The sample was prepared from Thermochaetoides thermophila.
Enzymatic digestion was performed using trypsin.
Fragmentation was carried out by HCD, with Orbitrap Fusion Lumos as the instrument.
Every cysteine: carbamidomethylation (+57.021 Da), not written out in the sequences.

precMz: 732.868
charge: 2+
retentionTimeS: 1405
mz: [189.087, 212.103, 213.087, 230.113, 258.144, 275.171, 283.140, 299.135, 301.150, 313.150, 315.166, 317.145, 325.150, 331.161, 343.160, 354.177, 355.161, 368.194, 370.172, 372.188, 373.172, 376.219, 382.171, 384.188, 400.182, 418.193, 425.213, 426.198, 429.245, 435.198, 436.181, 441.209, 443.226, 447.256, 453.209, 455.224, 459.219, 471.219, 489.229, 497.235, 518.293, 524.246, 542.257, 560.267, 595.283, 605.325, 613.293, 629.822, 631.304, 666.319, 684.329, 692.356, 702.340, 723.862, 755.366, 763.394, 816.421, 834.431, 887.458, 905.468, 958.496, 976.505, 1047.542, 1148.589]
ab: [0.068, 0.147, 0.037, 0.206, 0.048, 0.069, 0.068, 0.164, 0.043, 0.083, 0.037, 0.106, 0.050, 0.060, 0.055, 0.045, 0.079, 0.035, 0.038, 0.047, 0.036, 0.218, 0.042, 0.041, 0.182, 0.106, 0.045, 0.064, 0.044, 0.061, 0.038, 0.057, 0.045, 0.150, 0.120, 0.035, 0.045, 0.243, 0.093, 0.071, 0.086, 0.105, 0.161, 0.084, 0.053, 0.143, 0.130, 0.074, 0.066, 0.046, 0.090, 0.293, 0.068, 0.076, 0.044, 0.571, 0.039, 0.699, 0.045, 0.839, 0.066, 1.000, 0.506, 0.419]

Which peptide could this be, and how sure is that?
#1 STQTAAAAASSAATQK, probability 0.99

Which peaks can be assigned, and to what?
* 275.171 = y2
* 376.219 = y3
* 447.256 = y4
* 518.293 = y5
* 605.325 = y6
* 692.356 = y7
* 763.394 = y8
* 834.431 = y9
* 905.468 = y10
* 976.505 = y11
* 1047.542 = y12
* 1148.589 = y13
* 189.087 = b2
* 317.145 = b3
* 418.193 = b4
* 489.229 = b5
* 560.267 = b6
* 631.304 = b7
* 702.340 = b8
* 258.144 = y2-NH3
* 429.245 = y4-H2O
* 816.421 = y9-H2O
* 887.458 = y10-H2O
* 958.496 = y11-H2O
* 629.822 = y14-H2O 2+
* 299.135 = b3-H2O
* 400.182 = b4-H2O
* 471.219 = b5-H2O
* 542.257 = b6-H2O
* 613.293 = b7-H2O
* 684.329 = b8-H2O
* 755.366 = b9-H2O
* 723.862 = parent-H2O 2+
* 212.103 = int(TQ-H2O)
* 230.113 = int(TQ)
* 283.140 = int(QTA-H2O)
* 301.150 = int(QTA)
* 313.150 = int(TQT-H2O)
* 315.166 = int(TAAA)
* 331.161 = int(TQT)
* 372.188 = int(QTAA)